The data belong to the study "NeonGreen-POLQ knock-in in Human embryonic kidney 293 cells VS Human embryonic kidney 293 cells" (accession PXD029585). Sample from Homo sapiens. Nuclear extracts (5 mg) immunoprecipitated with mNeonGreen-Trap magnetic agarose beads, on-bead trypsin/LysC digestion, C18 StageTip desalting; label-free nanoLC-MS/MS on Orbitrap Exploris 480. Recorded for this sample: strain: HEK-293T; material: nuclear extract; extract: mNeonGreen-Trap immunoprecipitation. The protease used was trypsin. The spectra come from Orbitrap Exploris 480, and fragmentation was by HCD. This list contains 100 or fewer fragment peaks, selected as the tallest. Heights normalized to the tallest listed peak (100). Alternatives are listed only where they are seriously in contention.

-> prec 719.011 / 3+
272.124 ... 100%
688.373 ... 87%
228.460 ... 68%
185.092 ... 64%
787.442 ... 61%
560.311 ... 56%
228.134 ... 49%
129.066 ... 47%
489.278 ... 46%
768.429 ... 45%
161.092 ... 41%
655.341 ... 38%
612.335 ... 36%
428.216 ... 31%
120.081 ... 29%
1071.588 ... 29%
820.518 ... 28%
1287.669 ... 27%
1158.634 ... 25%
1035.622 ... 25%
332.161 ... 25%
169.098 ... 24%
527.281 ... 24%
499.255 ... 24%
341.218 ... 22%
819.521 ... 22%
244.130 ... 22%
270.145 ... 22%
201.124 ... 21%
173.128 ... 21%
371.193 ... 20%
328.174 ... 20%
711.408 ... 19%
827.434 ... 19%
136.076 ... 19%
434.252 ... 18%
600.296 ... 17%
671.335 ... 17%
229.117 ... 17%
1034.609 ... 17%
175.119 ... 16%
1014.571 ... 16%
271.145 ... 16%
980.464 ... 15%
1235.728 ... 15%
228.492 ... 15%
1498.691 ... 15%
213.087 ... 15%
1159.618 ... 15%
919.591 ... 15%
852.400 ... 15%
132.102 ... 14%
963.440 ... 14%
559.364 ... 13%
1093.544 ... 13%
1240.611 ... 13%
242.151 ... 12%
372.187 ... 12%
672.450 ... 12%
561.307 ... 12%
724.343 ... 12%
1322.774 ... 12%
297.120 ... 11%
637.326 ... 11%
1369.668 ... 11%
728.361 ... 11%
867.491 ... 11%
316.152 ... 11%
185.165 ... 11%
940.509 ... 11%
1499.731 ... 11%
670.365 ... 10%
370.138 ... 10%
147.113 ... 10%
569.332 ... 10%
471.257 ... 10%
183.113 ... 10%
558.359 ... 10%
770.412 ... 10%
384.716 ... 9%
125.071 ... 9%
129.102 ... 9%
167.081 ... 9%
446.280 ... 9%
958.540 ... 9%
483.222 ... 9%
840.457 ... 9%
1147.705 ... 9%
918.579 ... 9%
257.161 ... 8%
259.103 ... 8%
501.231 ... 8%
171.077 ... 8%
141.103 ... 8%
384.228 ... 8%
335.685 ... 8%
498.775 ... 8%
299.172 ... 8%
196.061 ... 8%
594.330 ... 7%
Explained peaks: 147.113 = y1 | 724.343 = y5 | 852.400 = y6 | 980.464 = y7 | 1093.544 = y8 | 1240.611 = y9 | 1369.668 = y10 | 1498.691 = y11 | 213.087 = b2 | 129.102 = y1-H2O | 963.440 = y7-NH3 | 185.092 = a2 | 120.081 = imm F | 136.076 = imm Y
Match: DPPAYIEEFLQQYNHYK (prob. 0.90)
PTMs: none
Elemental formula: C101H139N23O30
Monoisotopic mass: 2154.0058 Da
Bonds covered: 9 of 16
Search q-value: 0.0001
Species: Homo sapiens
Neutral mass: 2154.011 Da
Stretches of unproven order: D1-P2, P3-I6, Y13-Y16